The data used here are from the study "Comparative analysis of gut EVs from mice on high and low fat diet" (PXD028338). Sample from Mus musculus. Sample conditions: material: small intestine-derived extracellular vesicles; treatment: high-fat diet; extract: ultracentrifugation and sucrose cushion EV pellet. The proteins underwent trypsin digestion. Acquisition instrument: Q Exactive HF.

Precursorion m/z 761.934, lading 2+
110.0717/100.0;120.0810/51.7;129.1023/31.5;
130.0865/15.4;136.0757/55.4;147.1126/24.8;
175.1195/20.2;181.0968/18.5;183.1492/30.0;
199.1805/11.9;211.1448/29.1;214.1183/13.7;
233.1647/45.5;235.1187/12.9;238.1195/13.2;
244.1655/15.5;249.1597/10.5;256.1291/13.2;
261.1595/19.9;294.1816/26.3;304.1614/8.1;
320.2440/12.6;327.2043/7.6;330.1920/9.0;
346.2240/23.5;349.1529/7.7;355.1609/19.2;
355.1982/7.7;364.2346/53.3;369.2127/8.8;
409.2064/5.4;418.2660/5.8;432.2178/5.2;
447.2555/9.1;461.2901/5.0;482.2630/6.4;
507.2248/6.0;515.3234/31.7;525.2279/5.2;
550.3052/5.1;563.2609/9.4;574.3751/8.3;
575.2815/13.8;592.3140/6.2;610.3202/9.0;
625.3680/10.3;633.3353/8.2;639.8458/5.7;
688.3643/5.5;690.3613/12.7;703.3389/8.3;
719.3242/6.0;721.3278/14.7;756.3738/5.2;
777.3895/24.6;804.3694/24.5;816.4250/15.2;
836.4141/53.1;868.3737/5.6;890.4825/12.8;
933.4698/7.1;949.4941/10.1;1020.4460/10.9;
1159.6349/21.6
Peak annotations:
110.07,Imm-H
120.08,Imm-F
129.10,y1-H2O+
130.09,y1-NH3+
147.11,y1+
199.18,a2+
294.18,y2+
346.22,b3-H2O+
355.16,int PEQ
364.23,b3+
461.29,b4+
482.26,y4+
574.38,b5+
592.31,y5-H2O+
610.32,y5+
639.85,y11-H2O++
836.41,y7+
949.49,y8+
1159.63,y10+
ID: LLHPIIPEQSTFK
Chance of being right: 99%
Intensity explained: 44%
Backbone bonds with an ion: 8 of 12
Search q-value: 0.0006
From protein: Protein SGT1 homolog (Sugt1, Q9CX34)
Location: 195-207
Organism: Mus musculus